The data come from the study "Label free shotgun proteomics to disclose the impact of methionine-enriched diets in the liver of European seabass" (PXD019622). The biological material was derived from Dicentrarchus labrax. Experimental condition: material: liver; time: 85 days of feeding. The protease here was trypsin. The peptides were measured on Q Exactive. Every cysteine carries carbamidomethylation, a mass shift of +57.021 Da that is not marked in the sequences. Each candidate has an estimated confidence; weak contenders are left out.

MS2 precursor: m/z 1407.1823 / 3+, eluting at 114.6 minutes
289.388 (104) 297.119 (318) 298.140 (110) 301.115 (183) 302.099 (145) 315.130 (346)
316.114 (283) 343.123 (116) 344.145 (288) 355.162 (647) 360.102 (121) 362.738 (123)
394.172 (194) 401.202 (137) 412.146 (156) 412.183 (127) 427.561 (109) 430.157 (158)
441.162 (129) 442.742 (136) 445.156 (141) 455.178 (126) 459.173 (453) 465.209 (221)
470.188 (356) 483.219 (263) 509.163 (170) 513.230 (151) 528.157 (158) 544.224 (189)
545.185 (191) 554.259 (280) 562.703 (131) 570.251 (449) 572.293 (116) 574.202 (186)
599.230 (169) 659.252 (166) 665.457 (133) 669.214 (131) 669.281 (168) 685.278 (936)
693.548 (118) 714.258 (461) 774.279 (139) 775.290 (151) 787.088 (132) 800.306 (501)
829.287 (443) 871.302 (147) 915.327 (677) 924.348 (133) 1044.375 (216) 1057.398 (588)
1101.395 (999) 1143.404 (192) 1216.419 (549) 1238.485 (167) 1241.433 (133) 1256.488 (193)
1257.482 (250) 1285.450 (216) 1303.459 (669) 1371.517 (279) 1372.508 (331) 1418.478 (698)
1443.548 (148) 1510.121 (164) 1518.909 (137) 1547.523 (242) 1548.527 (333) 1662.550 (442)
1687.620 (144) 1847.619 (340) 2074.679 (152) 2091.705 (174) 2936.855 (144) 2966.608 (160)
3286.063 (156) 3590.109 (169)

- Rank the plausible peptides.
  {"EGGAPAADDEDDLDAEDLDDVDEGQDEDSDGEDDDGHDEL": 0.99}

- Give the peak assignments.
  {"1101.395": "y10", "685.278": "y6", "1418.478": "y13", "915.327": "y8", "1303.459": "y12", "355.162": "PAAD internal", "1216.419": "y11", "800.306": "y7", "459.173": "DDLD internal", "570.251": "y5", "1662.550": "y15", "470.188": "PAADD internal", "315.130": "b4", "1847.619": "y17", "1548.527": "y14 isotope", "1372.508": "b14 isotope", "297.119": "b4-H2O", "344.145": "DDL internal", "316.114": "DAE internal", "554.259": "b7", "1371.517": "b14", "483.219": "b6", "1257.482": "b13 isotope", "1547.523": "y14", "465.209": "b6-H2O", "1285.450": "y12-H2O", "1044.375": "y9", "394.172": "b5-H2O", "1256.488": "b13", "1143.404": "b12", "301.115": "GQD internal", "2091.705": "y19", "599.230": "PAADDE internal", "669.281": "b8", "1238.485": "b13-H2O", "430.157": "DEGQ internal", "2074.679": "y19-NH3", "513.230": "y4", "302.099": "ADD internal", "445.156": "DDVD internal", "412.183": "b5", "360.102": "DDE internal"}

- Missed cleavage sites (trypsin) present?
  Missed sites: 0.